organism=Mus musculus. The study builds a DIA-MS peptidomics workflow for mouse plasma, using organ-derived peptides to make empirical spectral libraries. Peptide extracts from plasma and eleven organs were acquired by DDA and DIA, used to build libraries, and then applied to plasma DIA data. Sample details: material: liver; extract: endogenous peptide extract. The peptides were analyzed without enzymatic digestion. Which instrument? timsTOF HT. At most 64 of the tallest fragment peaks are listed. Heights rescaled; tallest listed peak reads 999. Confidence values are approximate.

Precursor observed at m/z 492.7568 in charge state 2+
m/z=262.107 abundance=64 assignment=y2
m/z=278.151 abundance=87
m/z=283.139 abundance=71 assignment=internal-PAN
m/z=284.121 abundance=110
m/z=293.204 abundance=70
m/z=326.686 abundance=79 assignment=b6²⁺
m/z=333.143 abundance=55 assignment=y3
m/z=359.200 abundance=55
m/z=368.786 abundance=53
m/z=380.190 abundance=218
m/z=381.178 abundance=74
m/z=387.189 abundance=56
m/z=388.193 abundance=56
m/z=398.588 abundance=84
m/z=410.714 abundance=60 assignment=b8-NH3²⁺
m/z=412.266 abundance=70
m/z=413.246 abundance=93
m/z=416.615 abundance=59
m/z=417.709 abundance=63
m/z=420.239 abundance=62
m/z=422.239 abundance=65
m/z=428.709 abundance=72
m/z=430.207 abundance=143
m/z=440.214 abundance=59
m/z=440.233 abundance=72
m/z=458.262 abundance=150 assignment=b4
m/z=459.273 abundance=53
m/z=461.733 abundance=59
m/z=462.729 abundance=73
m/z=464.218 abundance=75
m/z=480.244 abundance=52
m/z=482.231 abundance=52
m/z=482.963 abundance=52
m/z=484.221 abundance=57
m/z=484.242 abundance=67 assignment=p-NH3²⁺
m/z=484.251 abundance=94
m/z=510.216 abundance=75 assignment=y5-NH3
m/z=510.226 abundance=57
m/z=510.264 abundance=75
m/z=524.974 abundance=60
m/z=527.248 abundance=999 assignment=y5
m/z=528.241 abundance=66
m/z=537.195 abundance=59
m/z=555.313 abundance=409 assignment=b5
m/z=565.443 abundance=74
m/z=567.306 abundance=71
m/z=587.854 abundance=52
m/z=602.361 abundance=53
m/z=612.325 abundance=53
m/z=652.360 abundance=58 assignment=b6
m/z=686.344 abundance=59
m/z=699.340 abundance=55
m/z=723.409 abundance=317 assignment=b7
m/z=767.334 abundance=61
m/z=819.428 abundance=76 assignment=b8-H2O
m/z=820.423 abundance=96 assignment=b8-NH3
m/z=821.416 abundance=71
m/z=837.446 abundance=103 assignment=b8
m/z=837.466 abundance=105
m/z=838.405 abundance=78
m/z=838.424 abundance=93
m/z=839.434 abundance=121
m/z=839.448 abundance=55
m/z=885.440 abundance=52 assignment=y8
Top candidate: VKETPPANE (confident, 99%)
PTMs: none
Theoretical neutral mass: 983.4924 Da
Matched intensity: 44%
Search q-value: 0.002
Neutral mass: 983.499 Da
Residues the ladder does not order: K2-T4